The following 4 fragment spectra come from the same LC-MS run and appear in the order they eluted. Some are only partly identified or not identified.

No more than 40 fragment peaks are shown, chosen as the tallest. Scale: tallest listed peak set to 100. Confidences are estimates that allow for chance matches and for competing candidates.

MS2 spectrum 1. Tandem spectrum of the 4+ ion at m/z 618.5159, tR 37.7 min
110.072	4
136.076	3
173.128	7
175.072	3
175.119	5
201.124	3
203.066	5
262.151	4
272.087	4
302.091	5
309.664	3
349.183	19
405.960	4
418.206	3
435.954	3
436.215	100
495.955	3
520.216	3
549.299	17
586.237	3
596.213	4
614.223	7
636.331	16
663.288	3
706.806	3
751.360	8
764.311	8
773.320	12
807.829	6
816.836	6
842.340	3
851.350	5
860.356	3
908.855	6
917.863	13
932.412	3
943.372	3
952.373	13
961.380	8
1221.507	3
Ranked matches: {"ESMEHPRPYSESDSSDSLSSSR picked at isotope +1": "probable, 90%"}
Matched peaks: imm(H) (110.072), imm(Y) (136.076), int SL-CO (173.128), int SS (175.072), y1 (175.119), int SL (201.124), int SD (203.066), y2 (262.151), y6-H2O 2+ (309.664), y3 (349.183), y4-H2O (418.206), y4 (436.215), y5 (549.299), b5-H2O (596.213), b5 (614.223), y6 (636.331), b11-H2O 2+ (663.288), y7 (751.360), b13-H2O 2+ (764.311), b13 2+ (773.320), b14-H2O 2+ (807.829), b14 2+ (816.836), b15-H2O 2+ (851.350), b15 2+ (860.356), b16-H2O 2+ (908.855), b16 2+ (917.863), b17-H2O 2+ (952.373), b17 2+ (961.380)

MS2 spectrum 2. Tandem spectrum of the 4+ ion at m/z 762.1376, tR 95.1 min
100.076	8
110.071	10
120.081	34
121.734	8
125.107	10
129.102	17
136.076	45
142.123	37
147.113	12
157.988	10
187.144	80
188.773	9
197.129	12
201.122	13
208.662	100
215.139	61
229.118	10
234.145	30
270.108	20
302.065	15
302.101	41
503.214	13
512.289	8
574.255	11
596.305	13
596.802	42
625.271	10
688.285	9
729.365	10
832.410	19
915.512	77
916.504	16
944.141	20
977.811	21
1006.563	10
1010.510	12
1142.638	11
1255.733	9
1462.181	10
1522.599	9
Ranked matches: {"ITSNEEMEVAHSGQYLLNLPIKVDESK picked at isotope +1": "probable, 85%", "anything else": "outside chance, 15%"}
Matched peaks: imm(H) (110.071), y1-H2O (129.102), imm(Y) (136.076), y1 (147.113), a2 (187.144), b2-H2O (197.129), int EV-CO (201.122), b2 (215.139), int EV (229.118), y2 (234.145), y8 (915.512), y25 3+ (944.141), y26 3+ (977.811), y18 2+ (1006.563), y10 (1142.638), y11 (1255.733)

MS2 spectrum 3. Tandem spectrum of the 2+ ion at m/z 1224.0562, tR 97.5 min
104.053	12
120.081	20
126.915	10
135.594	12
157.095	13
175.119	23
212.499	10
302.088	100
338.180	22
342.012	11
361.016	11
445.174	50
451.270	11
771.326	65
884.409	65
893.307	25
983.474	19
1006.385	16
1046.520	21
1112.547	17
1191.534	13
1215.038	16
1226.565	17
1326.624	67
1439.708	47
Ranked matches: {"SPMEGM[Oxidation]EDILTNQVIC[Carbamidomethyl]C[Carbamidomethyl]IYR picked at isotope +2": "favoured, 80%", "SPM[Oxidation]EGMEDILTNQVIC[Carbamidomethyl]C[Carbamidomethyl]IYR picked at isotope +2": "outside chance, 15%"}
Matched peaks under the best match: imm(M) (104.053), a2 (157.095), y1 (175.119), y2 (338.180), b4 (445.174), y3 (451.270), y5 (771.326), y6 (884.409), b8 (893.307), y7 (983.474), b9 (1006.385), y10 (1326.624), y11 (1439.708)

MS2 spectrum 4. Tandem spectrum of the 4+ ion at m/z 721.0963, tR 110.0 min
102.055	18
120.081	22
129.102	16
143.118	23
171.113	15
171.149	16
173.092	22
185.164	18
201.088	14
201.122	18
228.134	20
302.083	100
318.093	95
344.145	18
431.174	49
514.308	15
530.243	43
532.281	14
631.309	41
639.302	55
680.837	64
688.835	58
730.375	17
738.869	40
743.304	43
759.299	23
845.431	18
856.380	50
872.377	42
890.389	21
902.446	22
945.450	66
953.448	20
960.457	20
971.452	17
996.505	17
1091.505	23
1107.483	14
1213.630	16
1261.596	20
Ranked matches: {"EAM[Oxidation]DKGELVSDDLVVGIMDEAMNRPK picked at isotope +3": "probable, 90%"}
Matched peaks: a1 (102.055), y1-H2O (129.102), a2 (173.092), b2 (201.088), int SDD (318.093), int DDL (344.145), int SDDL (431.174), y4 (514.308), b10-NH3 2+ (530.243), y11 2+ (631.309), y12 2+ (680.837), y13 2+ (730.375), b7-H2O (759.299), y7 (845.431), b8-H2O (872.377), b8 (890.389), y17 2+ (945.450), y8 (960.457), b9-H2O (971.452), y9 (1091.505), y11 (1261.596)

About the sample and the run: Organism of origin: Arabidopsis thaliana. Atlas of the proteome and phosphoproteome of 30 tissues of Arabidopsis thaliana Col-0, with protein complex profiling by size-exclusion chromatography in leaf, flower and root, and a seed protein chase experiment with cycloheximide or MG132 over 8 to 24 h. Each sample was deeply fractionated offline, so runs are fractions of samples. Sample details: strain: Columbia-0; genotype: wild type. Enzyme: trypsin. How were the spectra acquired? On Q Exactive HF, using HCD.